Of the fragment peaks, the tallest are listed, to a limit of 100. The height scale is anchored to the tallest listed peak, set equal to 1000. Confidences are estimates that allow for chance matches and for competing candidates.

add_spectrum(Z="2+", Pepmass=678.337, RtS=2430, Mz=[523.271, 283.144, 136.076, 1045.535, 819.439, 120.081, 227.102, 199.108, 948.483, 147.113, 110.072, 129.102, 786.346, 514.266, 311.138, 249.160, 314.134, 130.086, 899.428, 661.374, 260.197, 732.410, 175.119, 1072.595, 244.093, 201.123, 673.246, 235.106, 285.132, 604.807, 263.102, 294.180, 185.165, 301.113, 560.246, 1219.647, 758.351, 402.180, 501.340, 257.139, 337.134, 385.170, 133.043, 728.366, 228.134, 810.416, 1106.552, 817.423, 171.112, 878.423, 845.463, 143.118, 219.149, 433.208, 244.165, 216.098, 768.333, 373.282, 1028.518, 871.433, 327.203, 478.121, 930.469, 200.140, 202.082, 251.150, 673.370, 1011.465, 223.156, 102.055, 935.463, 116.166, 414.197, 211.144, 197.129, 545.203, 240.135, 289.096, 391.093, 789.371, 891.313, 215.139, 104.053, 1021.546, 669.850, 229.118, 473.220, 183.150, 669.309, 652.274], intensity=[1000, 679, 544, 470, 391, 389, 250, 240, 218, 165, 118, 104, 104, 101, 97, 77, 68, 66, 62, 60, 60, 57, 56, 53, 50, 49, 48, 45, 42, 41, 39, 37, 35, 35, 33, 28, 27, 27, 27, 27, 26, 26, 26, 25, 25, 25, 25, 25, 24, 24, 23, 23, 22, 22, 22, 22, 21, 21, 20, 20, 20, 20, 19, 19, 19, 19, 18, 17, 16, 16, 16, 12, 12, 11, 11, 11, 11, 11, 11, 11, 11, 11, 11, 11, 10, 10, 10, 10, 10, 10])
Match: FYPESAC(+57.02)QLIK
Certainty: 99%
PTMs: carbamidomethylation on C7
Calculated monoisotopic mass: 1354.6591 Da
Explained intensity: 76%
Cleavages seen: 10 of 10
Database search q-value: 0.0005
Taxon: Psylliodes chrysocephalus
Measured neutral mass: 1354.659 Da
Order taken from the database: none
Ions assigned: y9++ (523.271), a2 (283.144), immonium Y (136.076), y9 (1045.535), y7 (819.439), immonium F (120.081), internal PE (227.102), internal PE-CO (199.108), y8 (948.483), y1 (147.113), y1-H2O (129.102), y9-H2O++ (514.266), b2 (311.138), internal PES (314.134), y1-NH3 (130.086), y5 (661.374), y2 (260.197), y6 (732.410), y10++ (604.807), internal C(+57.02)QL (402.180), y4 (501.340), internal PESA (385.170), immonium C(cam) (133.043), y3 (373.282), y9-NH3 (1028.518), y8-H2O (930.469), immonium E (102.055), internal PESAC(+57.02) (545.203), internal C(+57.02)Q (289.096), internal AC(+57.02)QL (473.220)

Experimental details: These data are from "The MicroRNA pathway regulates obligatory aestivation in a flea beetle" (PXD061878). Organism(s): Psylliodes chrysocephalus. Recorded for this sample: material: whole body, adult females (pool of 4). Digested with trypsin. These are HCD spectra acquired on Q Exactive.